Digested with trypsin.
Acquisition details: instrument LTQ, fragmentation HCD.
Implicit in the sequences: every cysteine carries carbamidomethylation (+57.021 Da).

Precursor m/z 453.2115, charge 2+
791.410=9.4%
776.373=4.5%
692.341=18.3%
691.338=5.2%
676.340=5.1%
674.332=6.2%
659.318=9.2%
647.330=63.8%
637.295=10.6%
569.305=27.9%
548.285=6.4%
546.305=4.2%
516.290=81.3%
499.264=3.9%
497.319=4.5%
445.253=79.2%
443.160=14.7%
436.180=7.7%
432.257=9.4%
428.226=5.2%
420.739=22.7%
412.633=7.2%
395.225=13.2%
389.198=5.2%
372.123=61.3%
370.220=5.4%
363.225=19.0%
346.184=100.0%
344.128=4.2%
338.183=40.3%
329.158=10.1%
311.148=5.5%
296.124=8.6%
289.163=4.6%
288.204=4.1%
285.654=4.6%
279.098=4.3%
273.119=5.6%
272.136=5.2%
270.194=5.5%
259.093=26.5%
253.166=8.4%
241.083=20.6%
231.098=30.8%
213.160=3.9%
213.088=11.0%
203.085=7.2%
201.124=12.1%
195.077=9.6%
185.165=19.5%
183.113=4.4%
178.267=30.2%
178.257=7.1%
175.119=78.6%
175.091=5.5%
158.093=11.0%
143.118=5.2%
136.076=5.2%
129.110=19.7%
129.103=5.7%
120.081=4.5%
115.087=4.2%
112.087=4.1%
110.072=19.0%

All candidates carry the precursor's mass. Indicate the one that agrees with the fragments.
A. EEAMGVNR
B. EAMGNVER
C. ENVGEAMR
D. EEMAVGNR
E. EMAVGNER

The answer is D. Matches among the b and y ions: 6 for A, 2 for B, 2 for C, 8 for D and 2 for E.

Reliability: confident, 99%
Assignments: R-NH3 immonium (112.087); y(1)-NH3 (158.093); int MA-CO (175.091); y(1) (175.119); int MA (203.085); a(2) (231.098); b(2)-H2O (241.083); b(2) (259.093); y(2)-NH3 (272.136); y(2) (289.163); y(3)-NH3 (329.158); y(3) (346.184); b(3)-H2O (372.123); y(4)-NH3 (428.226); b(4)-H2O (443.160); y(4) (445.253); y(5)-NH3 (499.264); y(5) (516.290); y(6) (647.330); y(7) (776.373)